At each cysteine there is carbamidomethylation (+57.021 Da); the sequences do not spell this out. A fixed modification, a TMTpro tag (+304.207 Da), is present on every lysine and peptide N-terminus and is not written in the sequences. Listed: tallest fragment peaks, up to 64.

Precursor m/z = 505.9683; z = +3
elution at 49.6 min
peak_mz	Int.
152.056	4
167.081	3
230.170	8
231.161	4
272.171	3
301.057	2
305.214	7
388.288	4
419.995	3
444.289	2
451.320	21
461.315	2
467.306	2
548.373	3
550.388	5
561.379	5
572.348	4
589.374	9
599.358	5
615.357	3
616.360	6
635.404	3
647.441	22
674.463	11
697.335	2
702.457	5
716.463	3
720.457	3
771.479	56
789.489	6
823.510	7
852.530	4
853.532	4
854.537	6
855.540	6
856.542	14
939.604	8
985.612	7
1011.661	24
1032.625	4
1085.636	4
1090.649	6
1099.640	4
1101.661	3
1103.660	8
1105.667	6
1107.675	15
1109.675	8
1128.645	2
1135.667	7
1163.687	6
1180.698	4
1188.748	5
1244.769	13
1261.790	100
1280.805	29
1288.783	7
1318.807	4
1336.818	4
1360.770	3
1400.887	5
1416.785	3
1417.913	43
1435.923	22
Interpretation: RQIS[Phospho]PVK
Certainty: 0.99
PTMs: phosphorylation on S4
Chemical formula: C52[13C]14H117N14[15N]4O19P
Calculated mass: 1514.8831 Da
Error: -0.0 ppm
Intensity explained: 25%
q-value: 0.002
Measured neutral mass: 1514.883 Da
Residues the ladder does not order: none
What each peak is: 451.320 y1 +K | 550.388 y2 +V | 647.441 y3 +P | 461.315 b1 +R | 231.161 b1++ | 589.374 b2 +Q | 702.457 b3 +I | 716.463 y4-H3PO4 | 572.348 b2-NH3 | 771.479 b4-H3PO4 | 561.379 a2 | 674.463 a3 | 305.214 whole tag

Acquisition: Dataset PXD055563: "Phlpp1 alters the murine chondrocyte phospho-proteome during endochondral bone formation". This sample is of Mus musculus origin. Conditions of this sample: material: chondrocytes; extract: phosphopeptide enriched (Fe-NTA); fraction: 02. The digesting enzyme was trypsin. Tandem mass spectra were obtained on Orbitrap Fusion Lumos.